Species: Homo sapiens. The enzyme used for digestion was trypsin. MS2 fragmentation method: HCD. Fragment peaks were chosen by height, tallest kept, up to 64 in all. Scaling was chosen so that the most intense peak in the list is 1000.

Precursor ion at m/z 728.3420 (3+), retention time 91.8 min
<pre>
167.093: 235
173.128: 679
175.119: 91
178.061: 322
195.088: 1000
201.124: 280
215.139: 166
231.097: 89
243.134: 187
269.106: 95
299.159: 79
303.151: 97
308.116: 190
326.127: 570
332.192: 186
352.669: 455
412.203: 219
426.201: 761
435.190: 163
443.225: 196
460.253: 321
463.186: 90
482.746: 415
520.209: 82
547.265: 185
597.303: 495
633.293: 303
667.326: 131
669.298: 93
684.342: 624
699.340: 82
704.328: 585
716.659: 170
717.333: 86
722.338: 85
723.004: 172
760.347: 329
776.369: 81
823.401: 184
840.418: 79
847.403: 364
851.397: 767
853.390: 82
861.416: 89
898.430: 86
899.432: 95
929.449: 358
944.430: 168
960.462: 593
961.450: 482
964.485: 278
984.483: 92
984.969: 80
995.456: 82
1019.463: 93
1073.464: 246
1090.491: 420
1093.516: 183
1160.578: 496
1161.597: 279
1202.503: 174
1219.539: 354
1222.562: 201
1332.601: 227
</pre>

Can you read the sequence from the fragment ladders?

A neutral mass of 2182.004 Da follows from the precursor at m/z 728.3420 with charge 3+.

Beginning at water plus a proton (19.018), read the y ions from the C-terminus:
y(n) 332.192: +313.174 = an unresolved gap
y(n) 460.253: +128.061 = Q
y(n) 597.303: +137.050 = H
y(n) 684.342: +87.039 = S
y(n) 847.403: +163.061 = Y
y(n) 961.450: +114.047 = N
y(n) 1090.491: +129.041 = E
y(n) 1219.539: +129.048 = E
MH+ minus the last y ion: 963.47 = an unresolved gap

The b series is read from the N-terminus and starts from a proton (1.007):
b2 195.088: +194.081 = a gap, perhaps G + H
b3 326.127: +131.039 = M
b4 463.186: +137.059 = H
b5 520.209: +57.023 = G
b6 633.293: +113.084 = L/I
b7 704.328: +71.035 = A
b8 851.397: +147.069 = F
b9 964.485: +113.088 = L/I
b10 1093.516: +129.031 = E
b11 1222.562: +129.046 = E

Putting the steps together: <gap 194.081>MHGLAFLEENYSHQ<gap 313.174>. This is not a full sequence. L = Leu or Ile.

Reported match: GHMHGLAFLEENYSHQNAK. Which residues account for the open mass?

GH weighs 194.080, for the gap of 194.081.
NAK weighs 313.175, for the gap of 313.174.
Calculated mass 2182.001 Da; observed 2182.004 Da.

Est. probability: 0.99
What each peak is:
167.093 a2
195.088 b2
201.124 y2-NH3
215.139 int(LE-CO)
243.134 int(LE)
269.106 int(HM)
299.159 y5++
308.116 b3-H2O
326.127 b3
332.192 y3
352.669 b7++
426.201 b8++
435.190 a4
443.225 y4-NH3
460.253 y4
463.186 b4
482.746 b9++
520.209 b5
547.265 b10++
597.303 y5
633.293 b6
684.342 y6
704.328 b7
722.338 precursor-H2O+++
823.401 y14-H2O++
847.403 y7
851.397 b8
853.390 b15-H2O++
929.449 y16++
944.430 y8-NH3
961.450 y8
964.485 b9
1073.464 y9-NH3
1090.491 y9
1093.516 b10
1202.503 y10-NH3
1219.539 y10
1222.562 b11
1332.601 y11